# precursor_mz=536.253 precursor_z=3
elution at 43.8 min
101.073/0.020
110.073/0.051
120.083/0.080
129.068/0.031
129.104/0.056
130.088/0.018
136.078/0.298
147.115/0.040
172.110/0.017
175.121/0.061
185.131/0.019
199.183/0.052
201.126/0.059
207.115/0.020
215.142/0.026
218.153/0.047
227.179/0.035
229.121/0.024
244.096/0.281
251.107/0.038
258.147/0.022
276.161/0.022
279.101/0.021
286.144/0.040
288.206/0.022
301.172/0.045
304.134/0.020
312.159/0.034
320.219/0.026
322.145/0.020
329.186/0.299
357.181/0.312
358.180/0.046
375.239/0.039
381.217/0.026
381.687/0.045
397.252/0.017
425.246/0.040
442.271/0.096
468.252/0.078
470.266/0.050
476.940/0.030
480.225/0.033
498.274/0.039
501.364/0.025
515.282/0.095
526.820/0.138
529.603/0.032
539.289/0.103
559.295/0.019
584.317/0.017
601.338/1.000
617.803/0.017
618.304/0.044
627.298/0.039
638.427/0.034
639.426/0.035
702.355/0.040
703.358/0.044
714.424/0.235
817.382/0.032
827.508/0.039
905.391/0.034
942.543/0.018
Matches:
1. LNHDFYDYASYAK, 0.99
Intensity explained: 23%
Bonds covered: 9 of 12
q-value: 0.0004
Neutral mass: 1605.737 Da
Peaks accounted for:
| m/z | ion |
|---|---|
| 136.078 | Imm-Y |
| 539.289 | y5+ |
| 120.083 | Imm-F |
| 468.252 | y4+ |
| 201.126 | y2-NH3+ |
| 129.104 | y1-H2O+ |
| 110.073 | Imm-H |
| 218.153 | y2+ |
| 702.355 | y6+ |
| 147.115 | y1+ |
| 627.298 | b5+ |
| 905.391 | b7+ |
| 480.225 | b4+ |
| 817.382 | y7+ |
| 381.217 | y3+ |
| 304.134 | internal YAS-H2O |
| 322.145 | internal YAS |
| 130.088 | y1-NH3+ |

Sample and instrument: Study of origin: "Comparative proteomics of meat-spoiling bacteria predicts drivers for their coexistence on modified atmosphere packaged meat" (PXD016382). Experimental condition: material: bacterial cells; medium: meat simulation medium; time: exponential growth phase. Peptides were generated by digestion with trypsin. Setup: Q Exactive HF-X, HCD.